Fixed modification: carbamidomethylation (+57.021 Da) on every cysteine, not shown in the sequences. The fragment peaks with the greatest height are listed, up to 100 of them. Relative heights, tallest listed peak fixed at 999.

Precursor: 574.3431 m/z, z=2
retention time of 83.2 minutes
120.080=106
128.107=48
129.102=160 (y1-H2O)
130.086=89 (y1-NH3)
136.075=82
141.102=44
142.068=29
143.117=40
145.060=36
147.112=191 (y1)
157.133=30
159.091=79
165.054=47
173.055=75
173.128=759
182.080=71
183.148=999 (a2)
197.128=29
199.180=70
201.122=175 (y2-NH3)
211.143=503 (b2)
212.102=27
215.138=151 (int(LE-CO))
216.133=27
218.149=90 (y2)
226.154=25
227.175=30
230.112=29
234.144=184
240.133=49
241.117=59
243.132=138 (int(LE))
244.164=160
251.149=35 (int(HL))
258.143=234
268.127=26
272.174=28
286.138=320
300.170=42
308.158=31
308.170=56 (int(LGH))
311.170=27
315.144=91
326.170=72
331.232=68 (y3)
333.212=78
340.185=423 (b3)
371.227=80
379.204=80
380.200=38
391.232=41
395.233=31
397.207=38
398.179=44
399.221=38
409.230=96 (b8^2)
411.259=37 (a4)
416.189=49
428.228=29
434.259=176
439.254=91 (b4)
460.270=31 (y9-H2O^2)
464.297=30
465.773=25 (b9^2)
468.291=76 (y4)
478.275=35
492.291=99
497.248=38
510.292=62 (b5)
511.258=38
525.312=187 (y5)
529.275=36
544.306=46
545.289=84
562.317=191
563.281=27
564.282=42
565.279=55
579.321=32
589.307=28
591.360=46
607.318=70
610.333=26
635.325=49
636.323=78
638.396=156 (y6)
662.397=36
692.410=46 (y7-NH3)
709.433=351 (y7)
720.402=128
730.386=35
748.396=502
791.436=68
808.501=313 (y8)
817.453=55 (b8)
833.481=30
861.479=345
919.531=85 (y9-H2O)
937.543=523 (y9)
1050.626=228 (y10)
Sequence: PLEVALGHLAK (prob. 99%)
Chemical formula: C53H90N14O14
Calculated mass: 1146.6761 Da
Precursor error: -3.9 ppm
Intensity explained: 48%
Cleavages seen: 10 of 10
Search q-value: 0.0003
Source protein: Titin (Ttn, A2ASS6)
Residues: 4352-4362
Protein's organism: Mus musculus
Observed mass: 1146.672 Da
Cleavage: one end was not made by the enzyme
Residues whose order the peaks leave open: none

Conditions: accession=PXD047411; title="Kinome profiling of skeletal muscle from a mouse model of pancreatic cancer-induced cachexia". The analysed material came from Mus musculus. The study examines how pancreatic cancer-induced cachexia changes the active kinome of skeletal muscle. Mice received orthotopic pancreatic cancer cells or a sham surgery. Quadriceps muscle was collected when tumour-bearing mice showed cachexia and was profiled by kinase inhibitor bead enrichment and LC-MS/MS. The sample: strain: C57BL/6J; material: quadriceps muscle; extract: multiplexed kinase inhibitor bead enrichment. Digestion of the proteins employed trypsin. The instrument in this experiment was Q Exactive HF; ions were fragmented by HCD.